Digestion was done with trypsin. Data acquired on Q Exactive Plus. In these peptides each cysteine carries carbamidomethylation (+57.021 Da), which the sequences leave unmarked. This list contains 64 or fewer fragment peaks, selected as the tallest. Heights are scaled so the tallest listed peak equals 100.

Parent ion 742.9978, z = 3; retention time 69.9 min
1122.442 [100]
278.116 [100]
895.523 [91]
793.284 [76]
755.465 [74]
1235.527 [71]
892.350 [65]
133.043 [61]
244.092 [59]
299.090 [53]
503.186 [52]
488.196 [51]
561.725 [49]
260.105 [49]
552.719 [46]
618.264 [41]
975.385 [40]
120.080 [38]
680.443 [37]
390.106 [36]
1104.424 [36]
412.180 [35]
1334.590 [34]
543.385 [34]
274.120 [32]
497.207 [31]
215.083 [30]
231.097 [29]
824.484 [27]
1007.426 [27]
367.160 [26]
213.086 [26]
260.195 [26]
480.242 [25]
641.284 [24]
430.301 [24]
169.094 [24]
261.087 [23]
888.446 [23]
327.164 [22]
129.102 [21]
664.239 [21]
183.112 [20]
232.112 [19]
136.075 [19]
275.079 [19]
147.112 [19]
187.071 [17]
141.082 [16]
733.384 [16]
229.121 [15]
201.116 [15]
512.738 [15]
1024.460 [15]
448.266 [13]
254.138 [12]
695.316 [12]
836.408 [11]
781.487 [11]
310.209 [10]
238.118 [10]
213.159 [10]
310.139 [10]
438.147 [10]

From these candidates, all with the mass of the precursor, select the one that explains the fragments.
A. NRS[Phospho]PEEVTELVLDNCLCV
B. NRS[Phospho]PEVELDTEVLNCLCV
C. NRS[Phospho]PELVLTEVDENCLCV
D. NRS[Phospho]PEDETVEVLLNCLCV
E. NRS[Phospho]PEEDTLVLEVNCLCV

NRS[Phospho]PEEVTELVLDNCLCV, labeled A.

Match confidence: confident
Explained peaks:
133.043,immonium C(cam)
260.105,y2-H2O+
278.116,y2+
390.106,internal DNC
438.147,b3+
488.196,b8-H2O++
497.207,b8++
512.738,b9-H3PO4++
552.719,b9-H2O++
561.725,b9++
618.264,b10++
664.239,b5+
695.316,b6-H3PO4+
793.284,b6+
892.350,b7+
975.385,b8-H2O+
1024.460,b9-H3PO4+
1104.424,b9-H2O+
1122.442,b9+
1235.527,b10+
1334.590,b11+